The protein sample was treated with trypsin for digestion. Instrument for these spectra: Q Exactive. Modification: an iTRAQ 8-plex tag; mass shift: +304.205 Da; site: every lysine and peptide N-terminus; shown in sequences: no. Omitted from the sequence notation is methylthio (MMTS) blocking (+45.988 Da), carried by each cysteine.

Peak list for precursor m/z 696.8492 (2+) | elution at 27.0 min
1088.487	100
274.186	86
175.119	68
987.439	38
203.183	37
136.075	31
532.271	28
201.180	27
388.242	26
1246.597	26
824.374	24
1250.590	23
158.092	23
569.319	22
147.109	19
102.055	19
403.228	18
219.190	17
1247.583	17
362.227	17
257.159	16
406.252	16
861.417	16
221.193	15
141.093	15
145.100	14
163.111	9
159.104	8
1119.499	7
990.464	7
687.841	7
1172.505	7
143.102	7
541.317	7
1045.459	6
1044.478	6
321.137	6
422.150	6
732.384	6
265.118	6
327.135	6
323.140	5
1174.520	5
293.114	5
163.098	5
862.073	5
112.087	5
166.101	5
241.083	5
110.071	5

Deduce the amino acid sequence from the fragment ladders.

The neutral mass of the precursor (m/z 696.8492, 2+) is 1391.684 Da.

y ions, from the C-terminus, starting at water plus a proton (19.018):
y1 175.119: +156.101 = R
y2 274.186: +99.067 = V
y3 403.228: +129.042 = E
y4 532.271: +129.043 = E
y6 824.374: +292.103 = a gap that could be E + Y
y7 987.439: +163.065 = Y
Step from the last y ion to MH+: 405.25 = T with the terminal +304.21

b ions in order from the N-terminus, measured from a proton (1.007):
b2 569.319: +568.312 = a gap that could be T + Y, after taking off the terminal +304.21
b3 732.384: +163.065 = Y
b4 861.417: +129.033 = E
b5 990.464: +129.047 = E
b6 1119.499: +129.035 = E
Between the last b ion and the whole peptide (MH+ - H2O): 255.18 = a gap that could be R + V

It matches TYYEEEVR, which is 1391.688 Da by calculation.

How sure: very strong
Peaks accounted for: y2 = 274.186, y1 = 175.119, y7 = 987.439, imm. Y = 136.075, y4 = 532.271, y6 = 824.374, y1-17 = 158.092, b2 = 569.319, imm. E = 102.055, y3 = 403.228, y2-17 = 257.159, b4 = 861.417, b6 = 1119.499, b5 = 990.464, precursor-18(2+) = 687.841, int YEE = 422.150, b3 = 732.384, int YE-28 = 265.118, int YE = 293.114, imm. R-17 = 112.087